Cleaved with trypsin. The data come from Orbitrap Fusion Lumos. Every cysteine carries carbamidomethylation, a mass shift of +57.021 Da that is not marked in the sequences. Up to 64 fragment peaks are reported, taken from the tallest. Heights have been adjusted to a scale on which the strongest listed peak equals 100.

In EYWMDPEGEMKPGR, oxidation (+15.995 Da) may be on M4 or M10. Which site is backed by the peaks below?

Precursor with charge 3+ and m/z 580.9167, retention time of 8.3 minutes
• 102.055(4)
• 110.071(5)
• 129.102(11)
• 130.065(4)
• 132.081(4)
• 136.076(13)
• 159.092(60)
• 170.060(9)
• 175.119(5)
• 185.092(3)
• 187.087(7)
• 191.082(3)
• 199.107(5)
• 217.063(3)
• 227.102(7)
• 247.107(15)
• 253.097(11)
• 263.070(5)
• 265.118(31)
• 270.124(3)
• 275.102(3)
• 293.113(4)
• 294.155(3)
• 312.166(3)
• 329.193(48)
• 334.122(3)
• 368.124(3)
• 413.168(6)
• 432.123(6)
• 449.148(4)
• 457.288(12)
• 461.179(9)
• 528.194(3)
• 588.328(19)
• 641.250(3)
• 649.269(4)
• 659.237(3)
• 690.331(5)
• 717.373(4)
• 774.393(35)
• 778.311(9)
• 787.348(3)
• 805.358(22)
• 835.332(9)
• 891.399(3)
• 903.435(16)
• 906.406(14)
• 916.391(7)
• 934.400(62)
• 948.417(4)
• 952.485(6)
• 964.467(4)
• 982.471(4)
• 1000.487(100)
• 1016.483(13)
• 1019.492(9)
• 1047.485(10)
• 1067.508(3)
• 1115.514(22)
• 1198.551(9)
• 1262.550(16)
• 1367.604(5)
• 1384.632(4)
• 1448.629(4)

The peptide is EYWM[Oxidation]DPEGEMKPGR; the site is M4. Fits M4, not M10: y7 at 774.393, y9 at 1000.487 and y10 at 1115.514.

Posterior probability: 99%
Peak labels:
a1: 102.055
imm. Y: 136.076
imm. W: 159.092
y1: 175.119
internal PE-CO: 199.107
internal PE: 227.102
internal M[Oxidation]D: 263.070
a2: 265.118
b2-H2O: 275.102
b2: 293.113
y3-NH3: 312.166
y3: 329.193
internal WM[Oxidation]: 334.122
internal PEGE: 413.168
internal WM[Oxidation]D: 449.148
y4: 457.288
b3-H2O: 461.179
y5: 588.328
y6: 717.373
y7: 774.393
y8: 903.435
y9-H2O: 982.471
y9: 1000.487
y10: 1115.514
y11-CH4SO: 1198.551
y11: 1262.550
y12-CH4SO: 1384.632
y12: 1448.629